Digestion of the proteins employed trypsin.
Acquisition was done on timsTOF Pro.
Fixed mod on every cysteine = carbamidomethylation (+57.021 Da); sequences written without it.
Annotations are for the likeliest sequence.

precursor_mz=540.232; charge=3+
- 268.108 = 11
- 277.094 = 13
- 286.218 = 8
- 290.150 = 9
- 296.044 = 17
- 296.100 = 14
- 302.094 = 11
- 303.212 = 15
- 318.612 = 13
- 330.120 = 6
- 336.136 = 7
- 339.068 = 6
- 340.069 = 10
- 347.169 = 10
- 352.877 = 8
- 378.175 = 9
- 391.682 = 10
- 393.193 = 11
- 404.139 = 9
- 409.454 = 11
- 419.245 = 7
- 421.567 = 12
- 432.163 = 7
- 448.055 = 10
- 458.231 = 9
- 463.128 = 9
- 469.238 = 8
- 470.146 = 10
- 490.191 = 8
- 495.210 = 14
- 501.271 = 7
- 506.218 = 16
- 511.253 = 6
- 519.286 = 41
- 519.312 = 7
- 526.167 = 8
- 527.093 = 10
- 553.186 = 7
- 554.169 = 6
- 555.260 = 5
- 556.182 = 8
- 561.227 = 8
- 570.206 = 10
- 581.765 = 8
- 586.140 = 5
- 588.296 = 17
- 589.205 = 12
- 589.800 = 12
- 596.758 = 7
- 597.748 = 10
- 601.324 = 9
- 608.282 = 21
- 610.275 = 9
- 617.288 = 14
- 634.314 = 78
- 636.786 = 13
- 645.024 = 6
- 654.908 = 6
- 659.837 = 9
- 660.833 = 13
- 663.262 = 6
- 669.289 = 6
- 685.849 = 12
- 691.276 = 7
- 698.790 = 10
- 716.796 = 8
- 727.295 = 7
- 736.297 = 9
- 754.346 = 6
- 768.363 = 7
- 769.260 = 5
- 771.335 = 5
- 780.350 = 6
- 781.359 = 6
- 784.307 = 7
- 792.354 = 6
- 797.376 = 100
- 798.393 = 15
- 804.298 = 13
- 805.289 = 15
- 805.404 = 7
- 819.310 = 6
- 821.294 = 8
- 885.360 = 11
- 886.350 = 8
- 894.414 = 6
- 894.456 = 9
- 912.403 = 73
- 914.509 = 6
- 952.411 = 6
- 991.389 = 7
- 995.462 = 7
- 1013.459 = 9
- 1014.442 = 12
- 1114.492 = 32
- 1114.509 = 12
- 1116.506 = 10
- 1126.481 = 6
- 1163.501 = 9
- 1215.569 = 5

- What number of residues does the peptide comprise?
  13 residues long.

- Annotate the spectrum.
  y2 at 303.21 | b3 at 404.14 | y4-H2O at 501.27 | y4 at 519.29 | y10^2+ at 608.28 | y5-NH3 at 617.29 | y5 at 634.31 | y11^2+ at 636.79 | y12^2+ at 716.80 | y6-NH3 at 780.35 | y6-NH3 isotope at 781.36 | y6 at 797.38 | b7-H2O at 804.30 | y7 at 912.40 | y8-H2O at 995.46 | y8 at 1013.46 | y9 at 1114.51 | y10 at 1215.57

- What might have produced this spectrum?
  WCGTTTDYDTDRK
Confidence in the match: very strong

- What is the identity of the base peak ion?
  The ion y6 accounts for m/z 797.376: the last 6 residues (YDTDRK), charge 1+.